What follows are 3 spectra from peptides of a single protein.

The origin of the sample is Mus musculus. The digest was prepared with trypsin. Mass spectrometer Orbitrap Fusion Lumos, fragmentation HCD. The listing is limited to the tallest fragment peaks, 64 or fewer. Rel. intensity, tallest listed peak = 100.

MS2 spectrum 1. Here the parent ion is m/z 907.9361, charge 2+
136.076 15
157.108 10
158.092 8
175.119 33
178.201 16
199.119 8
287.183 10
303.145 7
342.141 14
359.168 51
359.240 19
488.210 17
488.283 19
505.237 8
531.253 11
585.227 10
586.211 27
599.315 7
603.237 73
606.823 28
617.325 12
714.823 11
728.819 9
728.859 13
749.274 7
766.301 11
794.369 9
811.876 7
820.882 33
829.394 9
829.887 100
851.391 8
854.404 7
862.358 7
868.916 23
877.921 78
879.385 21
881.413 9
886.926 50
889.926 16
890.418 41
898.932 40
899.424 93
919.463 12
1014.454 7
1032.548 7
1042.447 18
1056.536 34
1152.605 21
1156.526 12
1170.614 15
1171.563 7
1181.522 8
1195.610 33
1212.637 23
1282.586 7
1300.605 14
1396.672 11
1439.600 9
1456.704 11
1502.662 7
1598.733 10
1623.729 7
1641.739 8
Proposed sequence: RSDEDYLYREELAR (0.99)
Annotated peaks:
| m/z | ion |
|---|---|
| 175.119 | y1 |
| 359.240 | y3 |
| 488.283 | y4 |
| 617.325 | y5 |
| 1212.637 | y9 |
| 606.823 | y9^2 |
| 1456.704 | y11 |
| 728.859 | y11^2 |
| 829.887 | y13^2 |
| 359.168 | b3 |
| 488.210 | b4 |
| 603.237 | b5 |
| 766.301 | b6 |
| 879.385 | b7 |
| 1042.447 | b8 |
| 728.819 | b11^2 |
| 820.882 | b13^2 |
| 157.108 | y1-H2O |
| 158.092 | y1-NH3 |
| 599.315 | y5-H2O |
| 919.463 | y7-NH3 |
| 1032.548 | y8-NH3 |
| 1195.610 | y9-NH3 |
| 1641.739 | y13-NH3 |
| 342.141 | b3-NH3 |
| 585.227 | b5-H2O |
| 586.211 | b5-NH3 |
| 749.274 | b6-NH3 |
| 862.358 | b7-NH3 |
| 1181.522 | b9-NH3 |
| 1439.600 | b11-NH3 |
| 1623.729 | b13-NH3 |
| 811.876 | b13-H2O^2 |
| 851.391 | a7 |
| 1014.454 | a8 |
| 898.932 | precursor-H2O^2 |
| 899.424 | precursor-NH3^2 |
| 136.076 | immonium Y |

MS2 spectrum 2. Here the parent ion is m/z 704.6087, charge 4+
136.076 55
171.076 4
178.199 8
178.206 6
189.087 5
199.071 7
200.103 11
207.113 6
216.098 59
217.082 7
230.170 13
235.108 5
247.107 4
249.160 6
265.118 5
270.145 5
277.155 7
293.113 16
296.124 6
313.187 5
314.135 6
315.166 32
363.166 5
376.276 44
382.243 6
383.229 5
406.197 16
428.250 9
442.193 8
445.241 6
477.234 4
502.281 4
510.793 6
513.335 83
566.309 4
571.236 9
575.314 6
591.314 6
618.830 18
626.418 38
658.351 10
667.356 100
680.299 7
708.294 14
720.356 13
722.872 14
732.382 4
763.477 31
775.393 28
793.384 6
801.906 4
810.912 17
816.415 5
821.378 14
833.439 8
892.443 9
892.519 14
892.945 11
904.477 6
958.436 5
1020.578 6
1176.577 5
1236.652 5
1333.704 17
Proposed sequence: TNVLYELAQYASEPSEQEHLHK[+229.1629] (0.99)
Annotated peaks:
| m/z | ion |
|---|---|
| 376.276 | y1 |
| 513.335 | y2 |
| 626.418 | y3 |
| 763.477 | y4 |
| 382.243 | y4^2 |
| 892.519 | y5 |
| 1020.578 | y6 |
| 510.793 | y6^2 |
| 575.314 | y7^2 |
| 1236.652 | y8 |
| 618.830 | y8^2 |
| 1333.704 | y9 |
| 667.356 | y9^2 |
| 445.241 | y9^3 |
| 775.393 | y11^2 |
| 810.912 | y12^2 |
| 892.443 | y13^2 |
| 216.098 | b2 |
| 315.166 | b3 |
| 428.250 | b4 |
| 591.314 | b5 |
| 720.356 | b6 |
| 833.439 | b7 |
| 904.477 | b8 |
| 502.281 | y6-NH3^2 |
| 566.309 | y7-H2O^2 |
| 658.351 | y9-H2O^2 |
| 722.872 | y10-H2O^2 |
| 801.906 | y12-H2O^2 |
| 199.071 | b2-NH3 |
| 816.415 | b7-NH3 |
| 189.087 | int(SE-CO) |
| 200.103 | int(AQ) |
| 207.113 | int(YA-CO) |
| 217.082 | int(SE) |
| 235.108 | int(YA) |
| 249.160 | int(LY-CO) |
| 265.118 | int(YE-CO) |
| 277.155 | int(LY) |
| 293.113 | int(YE) |
| 296.124 | int(SEP-H2O) |
| 313.187 | int(LAQ) |
| 314.135 | int(SEP) |
| 363.166 | int(AQY) |
| 406.197 | int(LYE) |
| 442.193 | int(PSEQ) |
| 477.234 | int(YELA) |
| 571.236 | int(PSEQE) |
| 708.294 | int(PSEQEH) |
| 136.076 | immonium Y |
| 230.170 | whole tag |
| 892.945 | y13^2 M+1 |

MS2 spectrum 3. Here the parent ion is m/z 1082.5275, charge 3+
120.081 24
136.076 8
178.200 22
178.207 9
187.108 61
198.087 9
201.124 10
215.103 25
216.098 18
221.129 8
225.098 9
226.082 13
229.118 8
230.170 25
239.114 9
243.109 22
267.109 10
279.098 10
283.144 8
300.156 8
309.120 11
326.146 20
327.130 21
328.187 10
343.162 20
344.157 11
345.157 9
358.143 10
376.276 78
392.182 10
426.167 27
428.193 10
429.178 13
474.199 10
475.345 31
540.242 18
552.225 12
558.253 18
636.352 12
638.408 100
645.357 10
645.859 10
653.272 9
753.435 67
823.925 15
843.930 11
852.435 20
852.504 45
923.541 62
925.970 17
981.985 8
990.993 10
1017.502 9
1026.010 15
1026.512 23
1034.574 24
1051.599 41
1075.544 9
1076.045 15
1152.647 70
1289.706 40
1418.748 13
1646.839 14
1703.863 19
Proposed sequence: DVQNTFYDIVAEFGPMEHTQAVDYVK[+229.1629] (0.99)
Annotated peaks:
| m/z | ion |
|---|---|
| 376.276 | y1 |
| 475.345 | y2 |
| 638.408 | y3 |
| 753.435 | y4 |
| 852.504 | y5 |
| 923.541 | y6 |
| 1051.599 | y7 |
| 1152.647 | y8 |
| 1289.706 | y9 |
| 645.357 | y9^2 |
| 1418.748 | y10 |
| 1646.839 | y12 |
| 823.925 | y12^2 |
| 1703.863 | y13 |
| 852.435 | y13^2 |
| 925.970 | y14^2 |
| 1026.010 | y16^2 |
| 1075.544 | y17^2 |
| 215.103 | b2 |
| 343.162 | b3 |
| 558.253 | b5 |
| 1034.574 | y7-NH3 |
| 636.352 | y9-H2O^2 |
| 843.930 | y13-NH3^2 |
| 981.985 | y15-NH3^2 |
| 1017.502 | y16-NH3^2 |
| 540.242 | b5-H2O |
| 187.108 | a2 |
| 198.087 | int(NT-H2O) |
| 201.124 | int(DI-CO) |
| 216.098 | int(NT) |
| 229.118 | int(DI) |
| 239.114 | int(HT) |
| 243.109 | int(QN) |
| 267.109 | int(EH) |
| 279.098 | int(YD) |
| 300.156 | int(VAE) |
| 326.146 | int(QNT-H2O) |
| 328.187 | int(DIV) |
| 344.157 | int(QNT) |
| 358.143 | int(PME) |
| 392.182 | int(YDI) |
| 426.167 | int(FYD) |
| 120.081 | immonium F |
| 136.076 | immonium Y |
| 230.170 | whole tag |
| 645.859 | y9^2 M+1 |
| 1026.512 | y16^2 M+1 |
| 1076.045 | y17^2 M+1 |

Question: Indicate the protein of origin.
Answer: NADPH--cytochrome P450 reductase (Por, P37040).

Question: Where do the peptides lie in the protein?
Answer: TNVLYELAQYASEPSEQEHLHK (383-404), RSDEDYLYREELAR (568-581), DVQNTFYDIVAEFGPMEHTQAVDYVK (639-664).

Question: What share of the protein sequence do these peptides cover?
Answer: 9% of the protein: 62 of 678 residues.